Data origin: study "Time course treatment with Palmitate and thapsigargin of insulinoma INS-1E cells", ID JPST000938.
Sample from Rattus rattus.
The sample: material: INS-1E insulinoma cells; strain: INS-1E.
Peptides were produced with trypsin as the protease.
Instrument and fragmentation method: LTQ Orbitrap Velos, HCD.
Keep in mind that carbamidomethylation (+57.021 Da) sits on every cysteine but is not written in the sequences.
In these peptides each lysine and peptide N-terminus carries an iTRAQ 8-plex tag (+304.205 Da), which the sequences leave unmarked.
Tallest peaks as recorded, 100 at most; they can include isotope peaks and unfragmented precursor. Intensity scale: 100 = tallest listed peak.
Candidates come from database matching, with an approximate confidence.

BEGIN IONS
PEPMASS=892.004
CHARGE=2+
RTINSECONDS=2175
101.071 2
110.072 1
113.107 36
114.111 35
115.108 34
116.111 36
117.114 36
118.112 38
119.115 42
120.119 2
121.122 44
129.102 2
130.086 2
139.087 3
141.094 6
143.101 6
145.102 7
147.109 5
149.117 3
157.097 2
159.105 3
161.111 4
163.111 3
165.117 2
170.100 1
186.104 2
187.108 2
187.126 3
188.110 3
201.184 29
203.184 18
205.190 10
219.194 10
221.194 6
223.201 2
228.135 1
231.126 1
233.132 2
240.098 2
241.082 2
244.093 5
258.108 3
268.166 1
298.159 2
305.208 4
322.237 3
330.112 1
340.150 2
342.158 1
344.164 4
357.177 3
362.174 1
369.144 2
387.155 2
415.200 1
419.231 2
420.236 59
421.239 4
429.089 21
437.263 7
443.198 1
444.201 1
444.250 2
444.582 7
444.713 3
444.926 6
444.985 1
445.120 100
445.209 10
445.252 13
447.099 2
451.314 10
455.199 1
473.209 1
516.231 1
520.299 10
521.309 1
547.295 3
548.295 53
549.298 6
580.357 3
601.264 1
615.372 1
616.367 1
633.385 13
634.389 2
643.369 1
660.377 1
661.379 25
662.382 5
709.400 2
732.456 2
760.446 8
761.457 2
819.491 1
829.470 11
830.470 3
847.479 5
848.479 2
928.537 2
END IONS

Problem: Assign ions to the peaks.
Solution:
420.236,b1
548.295,b2
121.122,reporter ion
119.115,reporter ion
118.112,reporter ion
113.107,reporter ion
116.111,reporter ion
117.114,reporter ion
114.111,reporter ion
115.108,reporter ion
661.379,b3
633.385,a3
829.470,b5-H2O
520.299,a2
451.314,y1
760.446,b4
549.298,b2 isotope
847.479,b5
662.382,b3 isotope
421.239,b1 isotope
305.208,tag ion
830.470,b5-H2O isotope
580.357,y2
357.177,int. VQE
634.389,a3 isotope
101.071,imm. Q
761.457,b4 isotope
732.456,a4
120.119,reporter ion
387.155,int. QEE
369.144,int. QEE-H2O
709.400,y3
928.537,b6-H2O
848.479,b5 isotope
643.369,b3-H2O
521.309,a2 isotope
819.491,a5
444.201,int. SVQE

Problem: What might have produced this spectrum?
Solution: {"DQIVSVQEEK": 0.99}